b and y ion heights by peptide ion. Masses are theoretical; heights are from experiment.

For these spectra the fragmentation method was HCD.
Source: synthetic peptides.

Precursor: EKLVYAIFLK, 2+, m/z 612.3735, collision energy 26
[147.113,11] (y_1)
[258.145,15] (b_2)
[260.197,8] (y_2)
[371.229,34] (b_3)
[407.265,17] (y_3)
[470.297,13] (b_4)
[520.349,9] (y_4)
[547.852,22] (y_9^2+)
[591.386,25] (y_5)
[633.361,3] (b_5)
[704.398,2] (b_6)
[754.450,94] (y_6)
[817.482,4] (b_7)
[853.518,73] (y_7)
[964.550,4] (b_8)
[966.602,100] (y_8)
[1077.634,3] (b_9)

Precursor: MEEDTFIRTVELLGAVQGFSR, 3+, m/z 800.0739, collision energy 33
[175.119,16] (y_1)
[261.090,26] (b_2)
[390.133,8] (b_3)
[466.241,19] (y_4)
[594.299,25] (y_5)
[693.368,24] (y_6)
[764.405,12] (y_7)
[821.426,100] (y_8)
[934.510,27] (y_9)
[947.531,11] (y_17^2+)
[1047.595,12] (y_10)
[1069.566,13] (y_19^2+)
[1351.620,13] (b_11)

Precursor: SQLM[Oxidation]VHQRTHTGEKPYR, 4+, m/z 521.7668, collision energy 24
[216.098,23] (b_2)
[218.121,1] (y_3^2+)
[329.182,2] (b_3)
[412.208,1] (b_10^3+)
[425.725,2] (y_7^2+)
[435.235,3] (y_3)
[458.241,2] (y_11^3+)
[503.927,4] (y_12^3+)
[507.912,1] (b_13^3+)
[536.950,5] (y_13^3+)
[544.778,1] (y_9^2+)
[550.611,3] (b_14^3+)
[585.962,19] (y_14^3+)
[617.809,1] (b_10^2+)
[623.656,100] (y_15^3+)
[637.316,1] (b_16^3+)
[666.343,2] (y_16^3+)
[668.333,2] (b_11^2+)
[686.858,1] (y_11^2+)
[761.365,2] (b_13^2+)
[804.921,1] (y_13^2+)
[840.403,1] (b_7)

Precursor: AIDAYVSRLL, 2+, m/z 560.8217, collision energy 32
[132.102,2] (y_1)
[185.128,32] (b_2)
[245.186,3] (y_2)
[300.155,44] (b_3)
[371.193,11] (b_4)
[375.729,1] (y_6^2+)
[401.287,5] (y_3)
[488.319,35] (y_4)
[534.256,2] (b_5)
[587.388,57] (y_5)
[633.324,1] (b_6)
[750.451,55] (y_6)
[821.488,39] (y_7)
[876.457,4] (b_8)
[936.515,100] (y_8)
[989.541,1] (b_9)
[1049.599,1] (y_9)

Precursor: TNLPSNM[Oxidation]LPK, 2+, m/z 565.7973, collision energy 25
[147.113,1] (y_1)
[216.098,72] (b_2)
[244.166,7] (y_2)
[329.182,20] (b_3)
[357.250,1] (y_3)
[401.710,16] (y_7^2+)
[426.235,1] (b_4)
[458.252,15] (y_8^2+)
[504.285,1] (y_4)
[618.328,1] (y_5)
[705.360,8] (y_6)
[802.413,100] (y_7)
[887.429,1] (b_8)
[915.497,14] (y_8)

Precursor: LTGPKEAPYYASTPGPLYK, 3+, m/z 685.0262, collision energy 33
[147.113,5] (y_1)
[215.139,7] (b_2)
[249.158,1] (b_5^2+)
[272.160,1] (b_3)
[310.176,9] (y_2)
[337.697,13] (y_6^2+)
[349.198,2] (b_7^2+)
[369.213,1] (b_4)
[388.221,2] (y_7^2+)
[397.724,18] (b_8^2+)
[423.260,1] (y_3)
[479.256,4] (b_9^2+)
[497.308,1] (b_5)
[520.313,15] (y_4)
[560.787,6] (b_10^2+)
[577.334,13] (y_5)
[596.306,1] (b_11^2+)
[626.351,4] (b_6)
[630.319,1] (y_11^2+)
[639.822,1] (b_12^2+)
[674.387,100] (y_6)
[697.388,33] (b_7)
[775.435,11] (y_7)
[794.441,2] (b_8)
[862.467,23] (y_8)
[872.451,1] (b_17^2+)
[933.504,17] (y_9)
[957.504,71] (b_9)
[1096.567,4] (y_10)
[1120.567,8] (b_10)
[1191.604,2] (b_11)
[1259.631,1] (y_11)
[1356.683,1] (y_12)
[1379.684,1] (b_13)